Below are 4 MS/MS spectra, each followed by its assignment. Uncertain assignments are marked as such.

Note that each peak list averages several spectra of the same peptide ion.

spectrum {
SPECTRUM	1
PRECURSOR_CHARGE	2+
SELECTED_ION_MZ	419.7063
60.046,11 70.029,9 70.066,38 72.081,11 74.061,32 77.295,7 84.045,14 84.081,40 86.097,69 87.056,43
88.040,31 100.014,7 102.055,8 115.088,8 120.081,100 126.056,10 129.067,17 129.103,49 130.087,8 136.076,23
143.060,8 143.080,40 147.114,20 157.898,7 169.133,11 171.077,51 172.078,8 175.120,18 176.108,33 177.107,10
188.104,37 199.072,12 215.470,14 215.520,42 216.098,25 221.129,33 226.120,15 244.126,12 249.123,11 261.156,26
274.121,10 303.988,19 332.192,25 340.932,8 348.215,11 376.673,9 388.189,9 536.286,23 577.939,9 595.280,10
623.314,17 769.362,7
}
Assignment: NTSGFANK 0.99
PTMs: none | Molecular formula: C35H55N11O13 | Explained intensity: 43% | Bond coverage: 5 of 7 | Taxon: Escherichia coli
Peak annotations: 60.046 is imm(S), 74.061 is imm(T), 84.081 is imm(K-NH3), 87.056 is a1+, 120.081 is imm(F), 129.103 is y1-H2O+, 130.087 is y1-NH3+, 147.114 is y1+, 188.104 is a2+, 199.072 is b2-NH3+, 216.098 is b2+, 244.126 is y2-NH3+, 261.156 is y2+, 332.192 is y3+, 536.286 is y5+, 623.314 is y6+

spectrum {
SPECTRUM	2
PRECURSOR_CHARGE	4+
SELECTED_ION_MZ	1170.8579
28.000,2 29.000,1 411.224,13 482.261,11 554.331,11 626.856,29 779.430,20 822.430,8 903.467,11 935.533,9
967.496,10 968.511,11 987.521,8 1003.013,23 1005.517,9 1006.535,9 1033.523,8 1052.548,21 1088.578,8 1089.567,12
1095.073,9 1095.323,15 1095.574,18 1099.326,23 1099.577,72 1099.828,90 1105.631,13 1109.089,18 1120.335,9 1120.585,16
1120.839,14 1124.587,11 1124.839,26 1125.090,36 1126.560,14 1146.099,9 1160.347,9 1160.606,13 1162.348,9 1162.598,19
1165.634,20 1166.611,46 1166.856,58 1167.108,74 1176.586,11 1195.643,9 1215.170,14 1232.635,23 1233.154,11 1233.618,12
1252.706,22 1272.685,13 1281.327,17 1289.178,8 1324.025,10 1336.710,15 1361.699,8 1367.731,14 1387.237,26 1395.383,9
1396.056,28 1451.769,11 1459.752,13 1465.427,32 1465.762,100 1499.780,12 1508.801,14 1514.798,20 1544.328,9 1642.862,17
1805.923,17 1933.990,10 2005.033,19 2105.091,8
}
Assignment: NATPITNKFTNTSGFANKTQDVLLVAQYQFDFGLRPSIAYTK 0.99
PTMs: none | Molecular formula: C213H327N55O64 | Explained intensity: 76% | Bond coverage: 25 of 41 | Taxon: Escherichia coli
Peak annotations: 411.224 is y3+, 482.261 is y4+, 554.331 is internal PITNK, 626.856 is y11++, 779.430 is y7+, 903.467 is y15++, 935.533 is y8+, 967.496 is y16++, 987.521 is b9+, 1003.013 is y17++, 1052.548 is y18++, 1088.578 is b10+, 1099.326 is y39++++, 1099.577 is y39++++ isotope, 1099.828 is y39++++ 2nd isotope, 1105.631 is y10+, 1109.089 is y19++, 1124.587 is y40++++, 1124.839 is y40++++ isotope, 1125.090 is y40++++ 2nd isotope, 1126.560 is b21++, 1165.634 is y20++, 1166.611 is precursor-NH3++++, 1166.856 is precursor-NH3++++ isotope, 1167.108 is precursor-NH3++++ 2nd isotope, 1215.170 is y21++, 1232.635 is b23++, 1233.154 is b23++ isotope, 1252.706 is y11+, 1272.685 is y22++, 1289.178 is b24++, 1336.710 is y23++, 1361.699 is y36+++, 1367.731 is y12+, 1387.237 is y24++, 1395.383 is y37+++, 1465.427 is y39+++, 1465.762 is y39+++ isotope, 1499.780 is y26-NH3++, 1514.798 is y13+, 1642.862 is y14+, 1805.923 is y15+, 1933.990 is y16+, 2005.033 is y17+

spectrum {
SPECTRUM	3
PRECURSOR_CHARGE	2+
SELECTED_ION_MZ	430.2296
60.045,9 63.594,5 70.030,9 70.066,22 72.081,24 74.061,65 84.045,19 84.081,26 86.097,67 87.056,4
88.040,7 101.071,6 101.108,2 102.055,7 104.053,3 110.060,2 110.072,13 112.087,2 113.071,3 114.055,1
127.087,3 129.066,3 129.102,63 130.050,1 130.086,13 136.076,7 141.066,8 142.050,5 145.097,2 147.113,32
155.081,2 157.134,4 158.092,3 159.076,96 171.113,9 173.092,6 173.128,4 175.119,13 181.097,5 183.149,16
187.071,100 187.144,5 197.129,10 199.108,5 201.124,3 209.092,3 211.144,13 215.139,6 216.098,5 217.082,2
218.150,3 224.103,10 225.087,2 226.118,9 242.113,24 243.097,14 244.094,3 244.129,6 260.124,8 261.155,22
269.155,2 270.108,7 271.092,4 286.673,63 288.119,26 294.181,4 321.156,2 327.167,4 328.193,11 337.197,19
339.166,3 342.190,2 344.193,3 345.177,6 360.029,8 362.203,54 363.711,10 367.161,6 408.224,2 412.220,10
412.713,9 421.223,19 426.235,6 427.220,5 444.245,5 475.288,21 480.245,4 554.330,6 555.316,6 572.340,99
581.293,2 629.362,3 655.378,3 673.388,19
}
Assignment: N(deam)ATPITNK 0.99
PTMs: deamidation on N1 | Molecular formula: C36H62N10O14 | Explained intensity: 78% | Bond coverage: 6 of 7 | Taxon: Escherichia coli
Peak annotations: 70.066 is imm(P), 74.061 is imm(T), 84.081 is imm(K-NH3), 86.097 is imm(L/I), 87.056 is imm(N), 88.040 is a1+, 101.108 is imm(K), 129.102 is y1-H2O+, 130.086 is y1-NH3+, 145.097 is internal AT-CO, 147.113 is y1+, 155.081 is internal AT-H2O, 159.076 is a2+, 171.113 is internal TP-CO, 173.092 is internal AT, 181.097 is internal TP-H2O, 183.149 is internal PI-CO, 187.071 is b2+, 187.144 is internal IT-CO, 197.129 is internal IT-H2O, 199.108 is internal TP, 211.144 is internal PI, 215.139 is internal IT, 216.098 is internal TN, 244.129 is y2-NH3+, 260.124 is a3+, 261.155 is y2+, 270.108 is b3-H2O+, 271.092 is b3-NH3+, 286.673 is y5++, 288.119 is b3+, 328.193 is y6-H2O++, 337.197 is y6++, 344.193 is y3-H2O+, 345.177 is y3-NH3+, 362.203 is y3+, 363.711 is y7-H2O++, 367.161 is b4-H2O+, 421.223 is precursor-H2O++, 426.235 is internal PITN, 475.288 is y4+, 480.245 is b5-H2O+, 554.330 is y5-H2O+, 555.316 is y5-NH3+, 572.340 is y5+, 581.293 is b6-H2O+, 655.378 is y6-H2O+, 673.388 is y6+

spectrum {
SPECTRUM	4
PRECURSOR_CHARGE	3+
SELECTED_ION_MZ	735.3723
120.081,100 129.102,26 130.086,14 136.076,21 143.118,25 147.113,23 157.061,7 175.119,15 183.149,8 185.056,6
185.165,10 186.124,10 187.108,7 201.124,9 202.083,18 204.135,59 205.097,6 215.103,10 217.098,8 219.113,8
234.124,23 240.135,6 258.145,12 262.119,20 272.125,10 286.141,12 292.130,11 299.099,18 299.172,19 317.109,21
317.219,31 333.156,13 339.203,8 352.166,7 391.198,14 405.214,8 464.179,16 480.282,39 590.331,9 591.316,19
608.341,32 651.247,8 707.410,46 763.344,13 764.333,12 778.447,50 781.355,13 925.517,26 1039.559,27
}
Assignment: NSN(deam)FFGLVDGLNFAVQYLGK 0.65 or N(deam)SNFFGLVDGLNFAVQYLGK 0.35
Taxon: Escherichia coli
Peak annotations (top candidate): 120.081 is imm(F), 129.102 is y1-H2O+, 130.086 is y1-NH3+, 136.076 is imm(Y), 147.113 is y1+, 185.056 is b2-NH3+, 186.124 is y2-H2O+, 187.108 is y2-NH3+, 202.083 is b2+, 204.135 is y2+, 205.097 is internal FG, 215.103 is internal VD, 219.113 is internal FA, 234.124 is internal NF-CO, 262.119 is internal NF, 272.125 is internal VDG, 286.141 is internal DGL, 292.130 is internal QY, 299.099 is b3-H2O+, 299.172 is internal AVQ, 317.109 is b3+, 317.219 is y3+, 333.156 is internal NFA, 352.166 is internal FFG, 391.198 is internal VQY, 405.214 is internal QYL, 464.179 is b4+, 480.282 is y4+, 591.316 is y5-NH3+, 608.341 is y5+, 651.247 is b6-NH3+, 707.410 is y6+, 763.344 is b7-H2O+, 764.333 is b7-NH3+, 778.447 is y7+, 781.355 is b7+, 925.517 is y8+, 1039.559 is y9+

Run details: Derived from Escherichia coli. Ion dissociation was performed by HCD.